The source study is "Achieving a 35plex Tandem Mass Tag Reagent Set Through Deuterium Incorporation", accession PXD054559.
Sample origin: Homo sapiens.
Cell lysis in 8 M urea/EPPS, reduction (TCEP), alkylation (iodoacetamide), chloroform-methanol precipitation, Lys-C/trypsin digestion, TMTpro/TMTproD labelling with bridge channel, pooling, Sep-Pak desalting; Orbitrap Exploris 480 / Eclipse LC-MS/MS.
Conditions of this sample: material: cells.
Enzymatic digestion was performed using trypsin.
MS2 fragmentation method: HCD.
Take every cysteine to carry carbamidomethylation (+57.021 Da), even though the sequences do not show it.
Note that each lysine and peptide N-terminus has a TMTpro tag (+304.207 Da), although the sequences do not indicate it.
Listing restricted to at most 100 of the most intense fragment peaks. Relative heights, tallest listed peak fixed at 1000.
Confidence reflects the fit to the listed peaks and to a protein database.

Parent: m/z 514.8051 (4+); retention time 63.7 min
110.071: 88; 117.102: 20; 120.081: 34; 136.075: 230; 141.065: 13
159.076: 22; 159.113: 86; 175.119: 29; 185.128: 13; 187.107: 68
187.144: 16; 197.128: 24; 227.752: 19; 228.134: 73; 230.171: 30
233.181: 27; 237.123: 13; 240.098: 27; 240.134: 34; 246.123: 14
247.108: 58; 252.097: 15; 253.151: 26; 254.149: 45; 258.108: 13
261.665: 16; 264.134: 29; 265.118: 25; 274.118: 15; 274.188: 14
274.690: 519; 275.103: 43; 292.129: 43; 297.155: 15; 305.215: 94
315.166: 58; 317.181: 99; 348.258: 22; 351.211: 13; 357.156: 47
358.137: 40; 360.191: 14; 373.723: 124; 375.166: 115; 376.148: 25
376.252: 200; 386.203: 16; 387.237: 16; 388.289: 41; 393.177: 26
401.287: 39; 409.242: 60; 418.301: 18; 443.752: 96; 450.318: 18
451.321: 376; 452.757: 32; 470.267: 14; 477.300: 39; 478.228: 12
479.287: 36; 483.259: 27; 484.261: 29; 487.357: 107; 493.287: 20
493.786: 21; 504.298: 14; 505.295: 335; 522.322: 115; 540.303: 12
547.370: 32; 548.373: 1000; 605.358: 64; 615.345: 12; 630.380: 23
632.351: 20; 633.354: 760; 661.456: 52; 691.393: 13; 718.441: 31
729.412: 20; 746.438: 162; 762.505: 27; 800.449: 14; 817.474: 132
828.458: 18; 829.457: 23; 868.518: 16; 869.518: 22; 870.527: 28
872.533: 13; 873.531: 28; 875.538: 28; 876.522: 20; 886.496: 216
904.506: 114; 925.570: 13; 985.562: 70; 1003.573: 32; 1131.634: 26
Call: AEQLASVQYTLPK (prob. 0.99)
Elemental formula: C81[13C]14H156N18[15N]4O27; Calculated monoisotopic mass: 2055.1861 Da; Mass error: +2.5 ppm; Cleavages seen: 12 of 12; Protein match: Tight junction protein 1 (TJP1, Q07157); Organism: Homo sapiens
Labelled peaks: y1 at 451.321; y2 at 548.373; y2²⁺ at 274.690; y3 at 661.456; y4 at 762.505; y5 at 925.570; b1 at 376.252; b2 at 505.295; b3 at 633.354; b4 at 746.438; b5 at 817.474; b6 at 904.506; b7 at 1003.573; b8 at 1131.634; b3-H2O at 615.345; b4-NH3 at 729.412; b5-NH3 at 800.449; b6-H2O at 886.496; b7-H2O at 985.562; a1 at 348.258; a2 at 477.300; a3 at 605.358; a4 at 718.441; internal AS-H2O at 141.065; internal AS at 159.076; internal SV-CO at 159.113; internal LA at 185.128; internal SV at 187.107; internal VQ at 228.134; internal YT-CO at 237.123; internal EQ-H2O at 240.098; internal YT-H2O at 247.108; internal EQ at 258.108; internal QY-CO at 264.134; internal YT at 265.118; internal QY at 292.129; internal SVQ-H2O at 297.155; internal SVQ at 315.166; internal QYT-H2O at 375.166; internal ASVQ at 386.203; internal QYT at 393.177; internal SVQY at 478.228; imm. Y at 136.075; whole tag at 305.215